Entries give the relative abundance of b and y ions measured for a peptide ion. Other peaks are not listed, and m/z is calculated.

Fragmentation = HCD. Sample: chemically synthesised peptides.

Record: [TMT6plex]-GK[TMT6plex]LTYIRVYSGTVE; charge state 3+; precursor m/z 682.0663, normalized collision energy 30
148.060 / 999 = y1, 247.129 / 692 = y2, 287.192 / 26 = b1, 322.728 / 154 = b2^2+, 379.270 / 154 = b3^2+, 429.794 / 231 = b4^2+, 511.326 / 128 = b5^2+, 567.868 / 51 = b6^2+
645.919 / 103 = b7^2+, 776.984 / 77 = b9^2+, 820.500 / 51 = b10^2+, 849.011 / 154 = b11^2+, 899.535 / 999 = b12^2+, 910.463 / 26 = y8, 949.069 / 333 = b13^2+, 1023.547 / 26 = y9
1186.610 / 51 = y10

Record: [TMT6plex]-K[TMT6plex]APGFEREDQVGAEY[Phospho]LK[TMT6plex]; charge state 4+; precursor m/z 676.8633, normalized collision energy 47
294.218 / 230 = b1^2+, 329.736 / 230 = b2^2+, 376.276 / 999 = y1, 406.773 / 110 = b4^2+, 415.589 / 40 = b7^3+, 458.603 / 40 = b8^3+, 480.308 / 180 = b5^2+, 489.360 / 549 = y2
496.945 / 629 = b9^3+, 539.631 / 100 = b10^3+, 544.829 / 200 = b6^2+, 587.428 / 200 = b1, 591.661 / 160 = b12^3+, 615.340 / 100 = b13^3+, 658.355 / 70 = b14^3+, 658.465 / 90 = b2
732.389 / 150 = y3, 744.914 / 350 = b9^2+, 808.943 / 130 = b10^2+, 861.432 / 30 = y4, 886.988 / 110 = b12^2+, 922.507 / 40 = b13^2+, 987.028 / 60 = b14^2+, 989.491 / 70 = y6

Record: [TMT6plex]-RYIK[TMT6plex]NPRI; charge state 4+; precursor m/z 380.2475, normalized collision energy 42
132.102 / 90 = y1, 193.132 / 70 = y3^2+, 193.639 / 829 = b1^2+, 275.171 / 160 = b2^2+, 288.203 / 280 = y2, 331.713 / 70 = b3^2+, 340.564 / 190 = b4^3+, 378.240 / 130 = y7^3+
378.578 / 859 = b5^3+, 385.256 / 999 = y3, 428.782 / 549 = y5^2+, 499.299 / 360 = y4, 549.335 / 190 = b2, 566.856 / 140 = y7^2+, 567.363 / 130 = b5^2+, 662.419 / 360 = b3

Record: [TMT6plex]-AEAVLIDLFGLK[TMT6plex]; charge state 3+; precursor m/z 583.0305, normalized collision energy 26
245.184 / 80 = y2^2+, 347.228 / 130 = y4^2+, 376.276 / 559 = y1, 489.360 / 290 = y2, 501.287 / 50 = b3, 546.381 / 999 = y3, 600.355 / 300 = b4, 693.450 / 440 = y4
713.440 / 460 = b5, 806.534 / 50 = y5, 826.524 / 110 = b6, 921.561 / 110 = y6, 941.551 / 719 = b7, 1054.635 / 220 = b8

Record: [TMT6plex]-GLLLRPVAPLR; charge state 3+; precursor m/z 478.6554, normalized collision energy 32
175.119 / 789 = y1, 193.132 / 10 = y3^2+, 287.192 / 30 = b1, 288.203 / 10 = y2, 326.711 / 200 = y6^2+, 385.256 / 120 = y3, 391.776 / 999 = b5^2+, 400.276 / 180 = b2
404.761 / 30 = y7^2+, 456.293 / 220 = y4, 461.303 / 30 = y8^2+, 489.837 / 140 = b7^2+, 513.360 / 509 = b3, 517.845 / 40 = y9^2+, 525.355 / 899 = b8^2+, 555.361 / 90 = y5
573.882 / 250 = b9^2+, 574.387 / 180 = y10^2+, 626.444 / 170 = b4, 630.424 / 589 = b10^2+, 652.414 / 979 = y6, 1049.703 / 20 = b8

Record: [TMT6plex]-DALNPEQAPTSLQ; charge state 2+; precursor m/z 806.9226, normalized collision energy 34
147.076 / 370 = y1, 260.160 / 120 = y2, 345.197 / 150 = b1, 347.193 / 40 = y3, 416.234 / 160 = b2, 448.240 / 10 = y4, 529.318 / 260 = b3, 545.293 / 300 = y5
616.330 / 60 = y6, 643.361 / 999 = b4, 740.414 / 40 = b5, 869.457 / 270 = b6, 997.515 / 390 = b7, 1068.552 / 420 = b8, 1353.685 / 10 = b11

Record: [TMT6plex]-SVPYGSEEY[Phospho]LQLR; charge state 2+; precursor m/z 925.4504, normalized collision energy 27
175.119 / 140 = y1, 288.203 / 50 = y2, 317.202 / 210 = b1, 416.271 / 999 = b2, 513.323 / 10 = b3, 676.387 / 80 = b4, 717.819 / 70 = y11^2+, 733.408 / 40 = b5
767.353 / 40 = y12^2+, 772.375 / 50 = y5, 820.440 / 20 = b6, 901.418 / 60 = y6, 949.483 / 50 = b7, 1078.525 / 50 = b8, 1117.493 / 20 = y8, 1174.514 / 60 = y9
1321.555 / 30 = b9, 1337.577 / 40 = y10, 1434.630 / 490 = y11, 1533.698 / 40 = y12, 1562.698 / 20 = b11, 1675.782 / 30 = b12

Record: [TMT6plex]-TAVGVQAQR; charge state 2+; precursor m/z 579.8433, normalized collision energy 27
175.119 / 999 = y1, 331.218 / 639 = b1, 374.215 / 320 = y3, 501.323 / 789 = b3, 558.345 / 799 = b4, 657.413 / 699 = b5, 658.363 / 689 = y6, 757.432 / 310 = y7
785.472 / 380 = b6, 828.469 / 410 = y8, 856.509 / 400 = b7, 984.568 / 679 = b8

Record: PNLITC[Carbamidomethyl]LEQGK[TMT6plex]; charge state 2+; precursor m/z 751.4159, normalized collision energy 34
212.103 / 919 = b2, 325.187 / 999 = b3, 376.276 / 230 = y1, 433.297 / 450 = y2, 438.271 / 150 = b4, 539.319 / 40 = b5, 561.356 / 340 = y3, 690.398 / 400 = y4
699.349 / 30 = b6, 803.482 / 210 = y5, 963.513 / 260 = y6, 1064.561 / 460 = y7, 1177.645 / 110 = y8

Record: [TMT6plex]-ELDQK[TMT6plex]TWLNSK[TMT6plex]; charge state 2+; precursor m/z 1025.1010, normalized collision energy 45
359.213 / 639 = b1, 376.276 / 280 = y1, 463.308 / 270 = y2, 472.297 / 190 = b2, 577.351 / 200 = y3, 587.324 / 999 = b3, 680.387 / 20 = b7^2+, 690.435 / 160 = y4
715.382 / 200 = b4, 876.514 / 100 = y5, 977.562 / 70 = y6, 1072.640 / 140 = b5, 1173.688 / 90 = b6

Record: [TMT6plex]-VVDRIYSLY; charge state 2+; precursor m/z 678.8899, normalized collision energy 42
182.081 / 343 = y1, 295.165 / 234 = y2, 329.239 / 796 = b1, 350.221 / 983 = b4^2+, 382.197 / 31 = y3, 406.763 / 94 = b5^2+, 428.307 / 609 = b2, 488.295 / 156 = b6^2+
531.811 / 312 = b7^2+, 543.334 / 999 = b3, 588.353 / 125 = b8^2+, 812.519 / 16 = b5, 814.446 / 624 = y6, 929.473 / 94 = y7, 975.582 / 31 = b6, 1028.541 / 265 = y8
1062.615 / 47 = b7